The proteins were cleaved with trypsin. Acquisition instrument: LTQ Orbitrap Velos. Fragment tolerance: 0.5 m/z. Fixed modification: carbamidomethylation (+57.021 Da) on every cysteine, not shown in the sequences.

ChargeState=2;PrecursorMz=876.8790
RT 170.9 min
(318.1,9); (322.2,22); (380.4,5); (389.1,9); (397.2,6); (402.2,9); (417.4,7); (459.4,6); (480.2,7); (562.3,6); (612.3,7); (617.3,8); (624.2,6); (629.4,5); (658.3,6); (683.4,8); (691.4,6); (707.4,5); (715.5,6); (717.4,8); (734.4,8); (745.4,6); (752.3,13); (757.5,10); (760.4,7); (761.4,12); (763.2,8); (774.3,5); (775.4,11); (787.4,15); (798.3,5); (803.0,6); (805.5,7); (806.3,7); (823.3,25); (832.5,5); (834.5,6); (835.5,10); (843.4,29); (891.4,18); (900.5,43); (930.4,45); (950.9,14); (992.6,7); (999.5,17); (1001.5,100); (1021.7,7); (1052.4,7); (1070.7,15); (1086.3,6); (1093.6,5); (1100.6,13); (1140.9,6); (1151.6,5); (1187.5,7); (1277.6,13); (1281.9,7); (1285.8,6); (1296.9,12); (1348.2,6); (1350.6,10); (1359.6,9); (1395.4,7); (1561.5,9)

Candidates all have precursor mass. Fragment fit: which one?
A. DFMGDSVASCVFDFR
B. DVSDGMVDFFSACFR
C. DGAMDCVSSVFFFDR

Answer A: DFMGDSVASCVFDFR.

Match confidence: firm
Peak assignments: 1001.5 = y8 | 930.4 = y7 | 843.4 = y6 | 823.3 = b8 | 322.2 = y2 | 1100.6 = y9 | 752.3 = b7 | 1359.6 = y12 | 683.4 = y5 | 734.4 = b7-H2O | 1052.4 = b10-H2O | 1187.5 = y10 | 1151.6 = b11-H2O